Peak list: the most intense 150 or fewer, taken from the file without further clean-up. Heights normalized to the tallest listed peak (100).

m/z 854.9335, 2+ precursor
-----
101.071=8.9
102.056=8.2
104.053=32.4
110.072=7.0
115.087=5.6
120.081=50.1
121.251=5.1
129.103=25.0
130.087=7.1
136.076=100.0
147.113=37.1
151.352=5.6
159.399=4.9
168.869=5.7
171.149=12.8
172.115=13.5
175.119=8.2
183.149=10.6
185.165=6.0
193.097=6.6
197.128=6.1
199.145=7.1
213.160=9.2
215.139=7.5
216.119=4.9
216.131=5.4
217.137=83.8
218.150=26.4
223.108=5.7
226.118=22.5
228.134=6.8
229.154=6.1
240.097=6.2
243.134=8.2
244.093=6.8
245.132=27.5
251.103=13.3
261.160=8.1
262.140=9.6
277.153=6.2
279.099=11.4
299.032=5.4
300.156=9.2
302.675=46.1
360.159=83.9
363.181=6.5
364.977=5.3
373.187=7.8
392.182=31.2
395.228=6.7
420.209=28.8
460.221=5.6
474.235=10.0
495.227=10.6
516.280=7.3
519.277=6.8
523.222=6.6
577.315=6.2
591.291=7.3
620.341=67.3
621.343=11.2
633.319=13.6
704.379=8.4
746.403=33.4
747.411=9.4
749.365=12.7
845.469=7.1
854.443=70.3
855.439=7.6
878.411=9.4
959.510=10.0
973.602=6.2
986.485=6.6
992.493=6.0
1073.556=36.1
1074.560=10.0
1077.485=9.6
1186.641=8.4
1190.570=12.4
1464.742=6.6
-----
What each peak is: 147.113: y(1), 218.150: y(2), 420.209: y(4), 519.277: y(5), 633.319: y(6), 746.403: y(7), 845.469: y(8), 959.510: y(9), 1073.556: y(10), 1186.641: y(11), 1464.742: y(13), 245.132: b(2), 360.159: b(3), 523.222: b(4), 129.103: y(1)-H2O, 130.087: y(1)-NH3, 217.137: a(2), 495.227: a(4), 185.165: VL-CO internal, 213.160: VL internal, 228.134: LN internal, 251.103: DY-CO internal, 277.153: YL internal, 279.099: DY internal, 392.182: LDY internal, 104.053: immonium M, 136.076: immonium Y, 747.411: y(7) iso1, 1074.560: y(10) iso1
Best hit: MLDYLNNVLNVSDAK
Confidence: 0.99
Not ruled out: none close
Chemical formula: C74H121N19O25S; Theoretical neutral mass: 1707.8502 Da; Matched intensity: 53%; Bond coverage: 12 of 14; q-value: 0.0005; Neutral mass: 1707.852 Da

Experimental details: Sample details: organism: mouse gut metagenome; material: faeces. Digest: trypsin. Instrument used: Q Exactive HF. Fragmentation used: HCD.